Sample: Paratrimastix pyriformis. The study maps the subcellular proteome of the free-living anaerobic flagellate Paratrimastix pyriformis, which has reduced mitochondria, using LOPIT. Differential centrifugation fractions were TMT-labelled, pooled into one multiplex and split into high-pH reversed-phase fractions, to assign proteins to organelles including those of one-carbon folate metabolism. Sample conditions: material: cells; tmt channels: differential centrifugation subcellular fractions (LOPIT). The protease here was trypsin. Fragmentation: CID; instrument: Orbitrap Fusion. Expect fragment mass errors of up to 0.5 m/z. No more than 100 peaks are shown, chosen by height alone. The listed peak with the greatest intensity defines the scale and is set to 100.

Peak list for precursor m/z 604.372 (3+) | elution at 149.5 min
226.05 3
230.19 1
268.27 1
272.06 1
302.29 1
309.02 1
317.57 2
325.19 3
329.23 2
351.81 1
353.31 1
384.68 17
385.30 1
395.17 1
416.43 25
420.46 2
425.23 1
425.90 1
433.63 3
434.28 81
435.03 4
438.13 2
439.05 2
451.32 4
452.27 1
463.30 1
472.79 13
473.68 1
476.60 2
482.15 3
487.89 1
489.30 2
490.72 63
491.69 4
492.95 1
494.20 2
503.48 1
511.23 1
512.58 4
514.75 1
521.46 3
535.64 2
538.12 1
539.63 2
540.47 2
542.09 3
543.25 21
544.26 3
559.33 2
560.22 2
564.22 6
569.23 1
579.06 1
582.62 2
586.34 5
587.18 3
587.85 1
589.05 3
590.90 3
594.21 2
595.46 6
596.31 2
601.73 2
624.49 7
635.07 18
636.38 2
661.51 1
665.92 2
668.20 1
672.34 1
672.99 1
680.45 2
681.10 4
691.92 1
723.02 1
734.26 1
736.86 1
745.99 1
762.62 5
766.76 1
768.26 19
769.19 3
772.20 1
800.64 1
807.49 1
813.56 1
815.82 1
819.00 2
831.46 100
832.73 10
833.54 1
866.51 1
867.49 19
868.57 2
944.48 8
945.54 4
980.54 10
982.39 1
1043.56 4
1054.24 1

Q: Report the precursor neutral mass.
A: It comes to 1810.094 Da, via (m/z − 1.00728) × 3.

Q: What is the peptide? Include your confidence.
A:
1) [+229.1629]-EAIPQVLPVALYLR: 99%

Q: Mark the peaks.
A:
  226.05 y3++
  384.68 b5++
  416.43 y7++
  434.28 b6++
  451.32 y3
  452.27 y3 M+1
  472.79 y8++
  490.72 b7++
  543.25 b3
  544.26 b3 M+1
  564.22 y4
  586.34 y10++
  624.49 b10++
  635.07 y11++
  768.26 b5
  769.19 b5 M+1
  819.00 b13++
  831.46 y7
  867.49 b6
  868.57 b6 M+1
  944.48 y8
  945.54 y8 M+1
  980.54 b7
  1043.56 y9

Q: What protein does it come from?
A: Uncharacterized protein (PAPYR_5278, A0ABQ8UHR1), residues 514 to 527.

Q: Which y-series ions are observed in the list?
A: y3, y4, y7, y8, y9, y10 and y11.

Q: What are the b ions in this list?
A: b3, b5, b6, b7, b10 and b13.